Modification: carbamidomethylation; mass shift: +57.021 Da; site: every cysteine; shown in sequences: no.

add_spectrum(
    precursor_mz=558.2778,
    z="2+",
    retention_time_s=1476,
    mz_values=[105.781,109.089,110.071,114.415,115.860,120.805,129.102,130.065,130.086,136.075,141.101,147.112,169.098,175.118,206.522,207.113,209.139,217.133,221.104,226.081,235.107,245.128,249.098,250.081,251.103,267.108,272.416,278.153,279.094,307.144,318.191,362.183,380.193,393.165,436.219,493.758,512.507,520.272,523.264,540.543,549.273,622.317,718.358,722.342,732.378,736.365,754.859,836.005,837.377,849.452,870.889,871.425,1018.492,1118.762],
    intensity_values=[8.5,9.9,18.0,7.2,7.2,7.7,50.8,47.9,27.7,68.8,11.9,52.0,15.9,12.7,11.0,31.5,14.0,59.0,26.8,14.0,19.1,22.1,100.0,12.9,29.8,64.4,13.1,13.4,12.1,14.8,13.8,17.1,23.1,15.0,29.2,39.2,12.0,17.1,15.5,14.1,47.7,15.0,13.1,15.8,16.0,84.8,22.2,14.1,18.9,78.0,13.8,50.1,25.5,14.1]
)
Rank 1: EHINSVSAMK (99%)
Chemical formula: C46H78N14O16S
Mass error: -2.7 ppm
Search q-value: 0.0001
Measured neutral mass: 1114.541 Da
Ion assignments: 249.098 b2-H2O, 736.365 y7, 849.452 y8, 267.108 b2, 147.112 y1, 129.102 y1-H2O, 549.273 parent-H2O^2, 493.758 y9^2, 436.219 y4, 130.086 y1-NH3, 380.193 b3, 110.071 Imm-H, 362.183 b3-H2O, 622.317 y6, 278.153 y2, 718.358 y7-H2O

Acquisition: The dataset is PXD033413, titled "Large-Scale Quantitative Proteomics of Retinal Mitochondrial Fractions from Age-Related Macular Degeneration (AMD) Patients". The sample is from Homo sapiens. Conditions of this sample: material: retinal pigment epithelium, organelle-enriched fraction; clinical group: early AMD (Minnesota Grading System stage 2). Digestion enzyme: trypsin. MS instrument: Orbitrap Fusion Lumos.